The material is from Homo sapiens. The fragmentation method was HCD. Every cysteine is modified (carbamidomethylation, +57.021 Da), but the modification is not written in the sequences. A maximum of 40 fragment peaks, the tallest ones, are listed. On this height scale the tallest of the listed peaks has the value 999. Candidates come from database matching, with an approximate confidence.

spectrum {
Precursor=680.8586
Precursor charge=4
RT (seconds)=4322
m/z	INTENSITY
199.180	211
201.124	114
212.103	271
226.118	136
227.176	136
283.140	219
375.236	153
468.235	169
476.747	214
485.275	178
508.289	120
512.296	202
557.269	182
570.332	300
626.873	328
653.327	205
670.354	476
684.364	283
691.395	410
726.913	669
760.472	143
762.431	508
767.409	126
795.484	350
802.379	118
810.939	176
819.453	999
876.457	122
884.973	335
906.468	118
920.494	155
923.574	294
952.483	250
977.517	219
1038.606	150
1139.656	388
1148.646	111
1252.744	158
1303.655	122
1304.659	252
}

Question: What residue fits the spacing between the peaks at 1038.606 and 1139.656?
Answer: Observed difference: 101.050. Matching residue: threonine (T). Residue mass: 101.048.

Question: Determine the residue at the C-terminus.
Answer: Arginine, written R.

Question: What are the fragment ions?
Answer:
- 819.453: y15++
- 726.913: y13++
- 762.431: y14++
- 670.354: b6
- 691.395: y12++
- 1139.656: y10
- 795.484: y7
- 884.973: y16++
- 626.873: y11++
- 570.332: y10++
- 923.574: y8
- 684.364: y19+++
- 212.103: int(PN)
- 952.483: b9
- 283.140: int(PNA)
- 977.517: y18++
- 476.747: b9++
- 653.327: b6-NH3
- 512.296: y4
- 557.269: b5
- 485.275: int(KQDL)
- 810.939: y15-NH3++
- 468.235: b9-NH3++
- 1252.744: y11
- 920.494: y17++
- 375.236: y3
- 1038.606: y9
- 767.409: b7
- 876.457: y16-NH3++
- 201.124: int(SL)

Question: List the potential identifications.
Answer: ANKQDLPNAMNAAEITDKLGLHSLR (confident, 99%)